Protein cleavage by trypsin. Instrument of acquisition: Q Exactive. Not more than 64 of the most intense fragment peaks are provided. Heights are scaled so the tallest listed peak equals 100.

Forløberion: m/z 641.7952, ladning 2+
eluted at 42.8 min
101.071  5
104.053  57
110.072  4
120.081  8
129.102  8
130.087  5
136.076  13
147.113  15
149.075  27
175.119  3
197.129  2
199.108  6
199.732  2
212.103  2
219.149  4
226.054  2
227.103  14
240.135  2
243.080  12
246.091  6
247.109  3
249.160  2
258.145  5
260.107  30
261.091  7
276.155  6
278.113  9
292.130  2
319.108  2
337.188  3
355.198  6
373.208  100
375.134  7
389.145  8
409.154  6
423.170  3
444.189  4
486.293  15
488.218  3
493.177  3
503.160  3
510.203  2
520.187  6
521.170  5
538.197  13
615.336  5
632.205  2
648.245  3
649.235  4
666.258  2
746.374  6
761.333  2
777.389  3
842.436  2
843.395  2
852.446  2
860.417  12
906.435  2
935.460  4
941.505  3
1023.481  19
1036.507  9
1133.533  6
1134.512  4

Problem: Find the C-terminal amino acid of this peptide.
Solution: Lysine, K.

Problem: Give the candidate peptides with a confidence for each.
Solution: MQYNMEIPEK, 99%

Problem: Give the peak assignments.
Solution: imm Q (101.071), imm M (104.053), y1-18 (129.102), y1-17 (130.087), imm Y (136.076), y1 (147.113), int(PE-28) (199.108), int(PE) (227.103), b2-17 (243.080), int(NM) (246.091), y2-18 (258.145), b2 (260.107), int(ME) (261.091), y2 (276.155), int(YN) (278.113), int(QY) (292.130), y3-18 (355.198), y3 (373.208), int(NME) (375.134), int(YNM) (409.154), b3 (423.170), y4 (486.293), int(NMEI) (488.218), b4-17 (520.187), int(YNME) (538.197), y5 (615.336), y6 (746.374), y7-17 (843.395), y7 (860.417), y8 (1023.481), y9-18 (1133.533), y9-17 (1134.512)